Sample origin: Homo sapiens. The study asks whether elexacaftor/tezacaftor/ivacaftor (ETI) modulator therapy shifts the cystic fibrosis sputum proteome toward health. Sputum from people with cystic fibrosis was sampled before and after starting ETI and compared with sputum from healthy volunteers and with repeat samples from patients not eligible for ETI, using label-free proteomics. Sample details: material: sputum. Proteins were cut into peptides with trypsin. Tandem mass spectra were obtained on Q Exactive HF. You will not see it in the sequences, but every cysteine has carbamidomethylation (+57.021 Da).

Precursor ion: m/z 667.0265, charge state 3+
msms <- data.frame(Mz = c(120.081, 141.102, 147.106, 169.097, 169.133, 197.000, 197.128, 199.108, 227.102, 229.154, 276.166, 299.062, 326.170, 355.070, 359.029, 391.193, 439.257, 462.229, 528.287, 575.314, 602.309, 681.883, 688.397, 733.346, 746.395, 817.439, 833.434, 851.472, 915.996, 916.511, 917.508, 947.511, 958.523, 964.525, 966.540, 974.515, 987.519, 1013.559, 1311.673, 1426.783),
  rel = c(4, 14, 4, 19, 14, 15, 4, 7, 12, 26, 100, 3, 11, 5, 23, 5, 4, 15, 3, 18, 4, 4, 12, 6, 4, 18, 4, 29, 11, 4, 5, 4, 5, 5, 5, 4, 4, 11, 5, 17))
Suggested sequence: APEPLELTLPVELLADTR and a sodium ion in place of a proton (+21.982 Da), position not fixed by the fragments
Estimated probability: 0.90
Protein match: BPI fold-containing family B member 2 (BPIFB2, Q8N4F0)
Assigned peaks: 276.166 y2, 391.193 y3, 462.229 y4, 575.314 y5, 688.397 y6, 817.439 y7, 916.511 y8, 1013.559 y9, 851.472 y15++, 915.996 y16++, 964.525 y17++, 169.097 b2, 1311.673 b12, 141.102 a2, 169.133 internal PV-CO, 197.128 internal PV, 199.108 internal PE-CO, 227.102 internal PE, 326.170 internal PVE, 439.257 internal LPVE, 917.508 y8 13C